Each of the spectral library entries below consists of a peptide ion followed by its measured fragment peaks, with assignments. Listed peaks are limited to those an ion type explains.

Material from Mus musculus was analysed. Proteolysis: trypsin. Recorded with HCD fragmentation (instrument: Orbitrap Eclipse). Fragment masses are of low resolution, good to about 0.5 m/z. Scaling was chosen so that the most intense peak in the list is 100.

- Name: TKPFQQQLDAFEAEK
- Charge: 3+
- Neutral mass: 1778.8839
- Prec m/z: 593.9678
# m/e,relative abundance,annotation
213.15,34,b2-NH3+
230.18,55,b2+
476.24,31,y4+
525.64,33,y9++
588.26,27,p-H2O+++
623.24,29,y5+
694.32,46,y6+
730.41,56,b6+
776.31,52,y13++
809.42,100,y7+
810.34,35,y7+ isotope
858.41,31,b7+
922.52,80,y8+
923.51,58,y8+ isotope
1050.57,33,y9+
Reliability: 0.99

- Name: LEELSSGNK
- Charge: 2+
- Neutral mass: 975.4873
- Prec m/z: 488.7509
# m/e,relative abundance,annotation
215.15,56,a2+
243.28,36,b2+
318.24,10,y3+
354.17,6,b3-H2O+
372.16,14,b3+
388.22,39,y4-NH3+
405.24,13,y4+
479.75,23,p-H2O++
492.23,28,y5+
605.26,33,y6+
716.38,15,b7+
734.39,100,y7+
845.36,10,y8-H2O+
863.48,49,y8+
Reliability: 0.99

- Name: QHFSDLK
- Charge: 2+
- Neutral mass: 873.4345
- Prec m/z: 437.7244
# m/e,relative abundance,annotation
248.12,32,b2-H2O+
249.05,70,b2-NH3+
260.16,93,y2+
266.15,10,b2+
375.10,9,y3+
396.25,14,b3-NH3+
428.99,100,p-H2O++
462.26,28,y4+
463.21,11,y4+ isotope
472.13,9,a4+
597.26,58,b5-H2O+
609.42,38,y5+
615.38,37,b5+
728.45,31,b6+
746.40,14,y6+
Reliability: 0.99

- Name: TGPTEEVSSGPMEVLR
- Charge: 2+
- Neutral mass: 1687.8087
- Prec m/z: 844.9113
# m/e,relative abundance,annotation
228.18,31,a3+
339.08,37,b4-H2O+
357.17,27,b4+
486.29,34,b5+
516.36,19,y4+
597.08,17,b6-H2O+
615.29,19,b6+
714.10,22,b7+
744.48,37,y6+
765.70,32,y14++
801.31,32,b8+ or y7+
835.92,33,p-H2O++
888.34,21,b9+ or y8+
975.57,100,y9+
1074.55,90,y10+
Reliability: 0.99